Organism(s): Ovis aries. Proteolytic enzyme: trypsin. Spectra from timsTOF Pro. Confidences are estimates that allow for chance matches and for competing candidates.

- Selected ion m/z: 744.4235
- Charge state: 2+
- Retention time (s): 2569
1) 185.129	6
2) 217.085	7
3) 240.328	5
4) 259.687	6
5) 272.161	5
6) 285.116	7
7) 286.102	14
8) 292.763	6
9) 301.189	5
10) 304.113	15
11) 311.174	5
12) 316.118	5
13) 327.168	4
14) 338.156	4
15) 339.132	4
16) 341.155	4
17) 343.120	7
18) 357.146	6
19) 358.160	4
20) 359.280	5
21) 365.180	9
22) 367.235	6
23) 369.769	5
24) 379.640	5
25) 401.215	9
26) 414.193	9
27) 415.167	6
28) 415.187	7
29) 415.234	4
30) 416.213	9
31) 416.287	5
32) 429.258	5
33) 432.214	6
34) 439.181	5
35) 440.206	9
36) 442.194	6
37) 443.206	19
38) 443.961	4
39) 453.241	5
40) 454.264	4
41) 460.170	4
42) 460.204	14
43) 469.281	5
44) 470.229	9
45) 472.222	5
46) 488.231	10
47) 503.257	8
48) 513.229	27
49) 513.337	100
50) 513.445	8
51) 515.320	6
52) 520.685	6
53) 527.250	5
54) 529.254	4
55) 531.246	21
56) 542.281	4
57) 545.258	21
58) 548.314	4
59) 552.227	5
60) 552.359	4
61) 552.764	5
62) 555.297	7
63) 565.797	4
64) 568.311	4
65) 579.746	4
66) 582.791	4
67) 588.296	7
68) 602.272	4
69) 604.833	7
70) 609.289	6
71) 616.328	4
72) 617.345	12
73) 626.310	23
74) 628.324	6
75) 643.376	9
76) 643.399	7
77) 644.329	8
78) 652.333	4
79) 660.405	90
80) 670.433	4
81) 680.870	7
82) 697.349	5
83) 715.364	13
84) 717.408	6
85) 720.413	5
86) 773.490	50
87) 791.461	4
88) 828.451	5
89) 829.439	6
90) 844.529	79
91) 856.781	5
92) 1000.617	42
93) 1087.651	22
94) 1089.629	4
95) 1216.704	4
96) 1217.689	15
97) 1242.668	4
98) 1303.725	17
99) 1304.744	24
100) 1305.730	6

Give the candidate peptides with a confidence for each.
AISESGVAIFPGLVK (confidence 99%)

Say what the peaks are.
185.129 -> b(2); 272.161 -> b(3); 286.102 -> int. SES-H2O; 304.113 -> int. SES; 367.235 -> int. PGLV; 415.234 -> int. IFPG; 416.287 -> y(4); 470.229 -> b(5)-H2O; 488.231 -> b(5); 513.337 -> y(5); 527.250 -> b(6)-H2O; 545.258 -> b(6); 616.328 -> a(7); 626.310 -> b(7)-H2O; 643.376 -> y(6)-NH3; 644.329 -> b(7); 660.405 -> y(6); 697.349 -> b(8)-H2O; 715.364 -> b(8); 773.490 -> y(7); 828.451 -> b(9); 844.529 -> y(8); 1000.617 -> y(10); 1087.651 -> y(11); 1216.704 -> y(12); 1242.668 -> b(13); 1303.725 -> y(13)